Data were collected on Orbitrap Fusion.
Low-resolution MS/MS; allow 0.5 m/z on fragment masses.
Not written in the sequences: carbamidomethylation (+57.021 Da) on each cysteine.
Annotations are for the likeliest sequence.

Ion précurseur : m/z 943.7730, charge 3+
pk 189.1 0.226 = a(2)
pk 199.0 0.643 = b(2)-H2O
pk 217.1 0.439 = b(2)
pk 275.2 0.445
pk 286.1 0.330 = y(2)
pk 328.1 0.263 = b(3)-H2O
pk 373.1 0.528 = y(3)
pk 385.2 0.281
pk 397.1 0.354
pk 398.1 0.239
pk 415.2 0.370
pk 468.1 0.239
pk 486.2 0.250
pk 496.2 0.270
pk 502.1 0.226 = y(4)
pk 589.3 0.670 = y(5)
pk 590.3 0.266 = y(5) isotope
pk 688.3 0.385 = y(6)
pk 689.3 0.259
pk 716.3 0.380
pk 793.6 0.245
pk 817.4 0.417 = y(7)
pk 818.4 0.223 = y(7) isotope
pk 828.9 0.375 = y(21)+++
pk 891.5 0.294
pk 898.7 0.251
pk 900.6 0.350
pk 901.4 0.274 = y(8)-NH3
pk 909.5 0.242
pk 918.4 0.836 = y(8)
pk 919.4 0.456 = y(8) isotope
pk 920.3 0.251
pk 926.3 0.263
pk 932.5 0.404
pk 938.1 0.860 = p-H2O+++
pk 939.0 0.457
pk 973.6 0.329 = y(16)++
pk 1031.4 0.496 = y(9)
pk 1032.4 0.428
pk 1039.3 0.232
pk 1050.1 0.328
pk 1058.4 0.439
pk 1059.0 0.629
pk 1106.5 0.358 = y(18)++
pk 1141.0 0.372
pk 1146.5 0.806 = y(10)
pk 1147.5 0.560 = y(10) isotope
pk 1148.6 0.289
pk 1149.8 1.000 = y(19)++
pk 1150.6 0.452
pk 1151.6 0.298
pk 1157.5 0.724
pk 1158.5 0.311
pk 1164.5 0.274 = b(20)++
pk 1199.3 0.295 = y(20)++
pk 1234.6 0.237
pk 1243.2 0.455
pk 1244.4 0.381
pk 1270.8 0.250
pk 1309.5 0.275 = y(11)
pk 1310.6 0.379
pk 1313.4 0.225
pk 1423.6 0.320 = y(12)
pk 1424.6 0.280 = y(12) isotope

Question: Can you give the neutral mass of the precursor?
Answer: Applying (m/z − 1.00728) × 3 yields 2828.297 Da.

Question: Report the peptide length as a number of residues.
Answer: Length: 24 residues.

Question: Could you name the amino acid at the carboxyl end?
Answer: It is lysine (K).

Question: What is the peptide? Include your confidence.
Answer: ESESVSK(+8.01)EEK(+8.01)EQNYDLTEVSESMK(+8.01)
Assignment confidence: secure

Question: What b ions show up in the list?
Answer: b2 and b20.

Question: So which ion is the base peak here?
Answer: That's y(19)++ at m/z 1149.8, in other words the last 19 residues (SKEEKEQNYDLTEVSESMK), charge 2+.